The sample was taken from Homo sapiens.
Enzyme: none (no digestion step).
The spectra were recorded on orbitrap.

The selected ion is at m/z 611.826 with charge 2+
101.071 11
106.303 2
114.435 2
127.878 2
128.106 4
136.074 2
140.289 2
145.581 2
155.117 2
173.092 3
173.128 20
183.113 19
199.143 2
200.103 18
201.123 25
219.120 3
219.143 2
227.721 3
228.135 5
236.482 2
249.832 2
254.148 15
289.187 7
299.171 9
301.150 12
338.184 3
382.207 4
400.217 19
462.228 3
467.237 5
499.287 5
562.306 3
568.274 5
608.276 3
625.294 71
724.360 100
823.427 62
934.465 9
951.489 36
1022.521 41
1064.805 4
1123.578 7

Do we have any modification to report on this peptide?
Negative.

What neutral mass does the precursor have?
Neutral mass = 2 × (m/z − 1.00728) = 1221.637 Da.

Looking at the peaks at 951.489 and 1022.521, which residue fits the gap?
The separation is 71.032, consistent with alanine (A) at residue mass 71.037.

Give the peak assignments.
immonium Q 101.071, immonium Y 136.074, TA internal 173.092, a2 173.128, b2-H2O 183.113, VV internal 199.143, AQ internal 200.103, b2 201.123, QV internal 228.135, b3-H2O 254.148, AQV internal 299.171, TAQ internal 301.150, y2 338.184, b4-H2O 382.207, b4 400.217, y8-H2O²⁺ 467.237, b5 499.287, y4 568.274, y5-NH3 608.276, y5 625.294, y6 724.360, y7 823.427, y8-NH3 934.465, y8 951.489, y9 1022.521, y10 1123.578

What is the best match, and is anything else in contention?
{"VTAQVVGTERY": 0.99}

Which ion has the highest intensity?
What appears at m/z 724.360 is y6, namely the last 6 residues (VGTERY), charge 1+.

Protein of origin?
Phospholipase D2 (PLD2, O14939), residues 65 to 75.

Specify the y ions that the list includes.
y2, y4, y5, y6, y7, y8, y9 and y10.

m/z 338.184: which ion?
m/z 338.184 = y2; the last 2 residues (RY), charge 1+.